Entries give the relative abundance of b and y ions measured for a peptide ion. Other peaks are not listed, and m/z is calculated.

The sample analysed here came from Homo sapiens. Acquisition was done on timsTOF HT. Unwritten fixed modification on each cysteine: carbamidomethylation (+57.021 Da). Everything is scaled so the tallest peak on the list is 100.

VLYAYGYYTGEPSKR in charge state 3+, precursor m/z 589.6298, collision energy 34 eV
376.223 51 b3
487.299 58 y4
550.772 86 y9++
579.283 69 y10++
660.815 100 y11++
667.345 52 b6
673.363 39 y6
696.333 80 y12++
774.410 28 y7
777.865 83 y13++
834.407 47 y14++
937.474 50 y8
1100.537 69 y9
1157.559 28 y10
1391.659 50 y12

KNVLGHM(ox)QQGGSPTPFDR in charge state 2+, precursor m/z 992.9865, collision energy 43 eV
512.319 51 b5
649.378 41 b6
796.413 87 b7
819.400 100 y7
1052.531 84 b9
1061.501 80 y10
1253.606 52 b12

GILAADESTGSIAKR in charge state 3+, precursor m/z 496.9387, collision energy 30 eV
284.197 42 b3
303.214 29 y2
366.722 38 y7++
374.251 46 y3
410.238 45 y8++
474.759 37 y9++
487.335 51 y4
532.273 38 y10++
567.791 55 y11++
574.367 49 y5
603.310 65 y12++
631.389 100 y6
659.852 42 y13++
716.394 36 y14++
732.436 40 y7
819.468 43 y8
948.511 30 y9
1063.538 20 y10
1134.575 37 y11
1205.612 27 y12

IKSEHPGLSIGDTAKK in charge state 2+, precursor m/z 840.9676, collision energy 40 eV
458.261 46 b4
595.320 52 b5
862.478 100 b8
949.510 34 b9
989.563 53 y10
1086.615 78 y11

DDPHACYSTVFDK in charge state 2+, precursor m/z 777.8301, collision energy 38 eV
262.140 48 y2
409.208 71 y3
465.173 24 b4
508.277 70 y4
536.210 44 b5
609.324 45 y5
696.241 30 b6
696.356 26 y6
859.304 100 b7
859.420 86 y7
946.336 53 b8
1019.450 17 y8
1047.384 15 b9
1090.487 18 y9
1146.452 47 b10
1227.546 26 y10
1293.521 19 b11

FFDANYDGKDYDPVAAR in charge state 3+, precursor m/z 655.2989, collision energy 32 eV
295.144 47 b2
410.171 31 b3
416.262 34 y4
481.208 27 b4
513.314 24 y5
517.767 58 y9++
546.278 100 y10++
603.791 74 y11++
628.341 34 y6
685.323 79 y12++
742.344 54 y13++
777.863 73 y14++
791.405 24 y7
824.352 22 b14++
835.376 76 y15++
906.432 42 y8
908.910 47 y16++
1034.526 26 y9
1091.548 28 y10

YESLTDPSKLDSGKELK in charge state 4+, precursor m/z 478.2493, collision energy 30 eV
293.113 65 b2
331.198 41 y6++
389.239 44 y3
552.817 61 y10++
601.343 100 y11++
658.856 52 y12++
661.388 45 y6
776.415 35 y7
889.499 57 y8
1017.594 27 y9
1104.626 26 y10

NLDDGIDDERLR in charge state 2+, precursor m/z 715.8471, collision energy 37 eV
288.203 50 y2
444.304 100 y3
458.188 57 b4
515.210 79 b5
573.347 33 y4
628.294 66 b6
688.374 51 y5
743.321 68 b7
858.348 36 b8
973.506 43 y8
1088.533 66 y9
1203.560 29 y10

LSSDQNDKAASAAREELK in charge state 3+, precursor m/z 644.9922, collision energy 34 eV
260.197 62 y2
403.182 100 b4
523.285 40 y10++
587.333 58 y11++
644.846 46 y12++
701.868 35 y13++
745.420 42 y6
760.311 26 b7
823.411 54 y15++
837.390 39 b16++
866.927 51 y16++
893.932 39 b17++
903.489 74 y8
910.443 45 y17++
1045.564 24 y10

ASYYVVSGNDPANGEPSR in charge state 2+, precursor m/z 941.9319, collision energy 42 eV
322.140 88 b3
359.204 100 y3
485.203 35 b4
488.246 39 y4
584.271 41 b5
683.340 38 b6
770.372 29 b7
827.401 19 y8
941.436 34 b9
942.428 34 y9
1056.463 29 b10
1113.492 32 y11
1200.524 37 y12
1398.661 30 y14

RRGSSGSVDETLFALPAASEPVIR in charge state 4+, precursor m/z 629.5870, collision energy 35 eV
394.212 52 b8++
451.726 40 b9++
484.324 39 y4
566.771 80 b11++
613.367 68 y5
623.313 100 b12++
696.847 35 b13++
700.399 43 y6
732.365 41 b14++
771.436 32 y7
842.473 22 y8
902.444 30 b9
939.526 56 y9